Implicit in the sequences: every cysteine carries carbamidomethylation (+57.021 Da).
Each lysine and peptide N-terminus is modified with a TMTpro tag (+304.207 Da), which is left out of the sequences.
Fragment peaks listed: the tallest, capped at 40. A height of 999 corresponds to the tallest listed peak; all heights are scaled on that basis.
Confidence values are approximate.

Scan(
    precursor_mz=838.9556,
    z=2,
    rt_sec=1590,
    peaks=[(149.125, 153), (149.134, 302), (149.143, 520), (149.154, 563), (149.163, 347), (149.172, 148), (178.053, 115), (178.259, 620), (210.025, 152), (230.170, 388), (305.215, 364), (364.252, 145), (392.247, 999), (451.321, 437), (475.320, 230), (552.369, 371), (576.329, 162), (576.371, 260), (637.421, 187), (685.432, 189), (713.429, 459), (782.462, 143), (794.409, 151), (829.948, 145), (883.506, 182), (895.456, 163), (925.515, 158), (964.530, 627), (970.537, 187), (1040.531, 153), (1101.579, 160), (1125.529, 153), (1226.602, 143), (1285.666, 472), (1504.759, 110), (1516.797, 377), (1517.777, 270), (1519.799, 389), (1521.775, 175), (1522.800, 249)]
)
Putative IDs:
  SPSMSTTETK	99%
PTMs: only the fixed ones
Molecular formula: C58[13C]14H123N13[15N]4O25S
Error: +1.1 ppm
Explained intensity: 38%
Bonds covered: 7 of 9
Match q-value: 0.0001
Protein: Calpastatin (Cast, P51125)
Protein positions: 81-90
Order taken from the database: P2-S3, T7-E8
Fragment matches:
mz,ion
305.215,cleaved tag
364.252,a1
392.247,b1
451.321,y1
552.369,y2
576.329,b3
782.462,y4
794.409,b5
829.948,p-H2O^2+
883.506,y5
895.456,b6
970.537,y6
1101.579,y7
1125.529,b8
1226.602,b9
1285.666,y9

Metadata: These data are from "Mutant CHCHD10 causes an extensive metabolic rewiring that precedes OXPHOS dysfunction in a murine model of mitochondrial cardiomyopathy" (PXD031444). Organism of origin: Mus musculus. Experimental condition: material: heart. Peptides were produced with trypsin as the protease. The peptide ions were fragmented by HCD; the mass spectrometer was Orbitrap Fusion Lumos.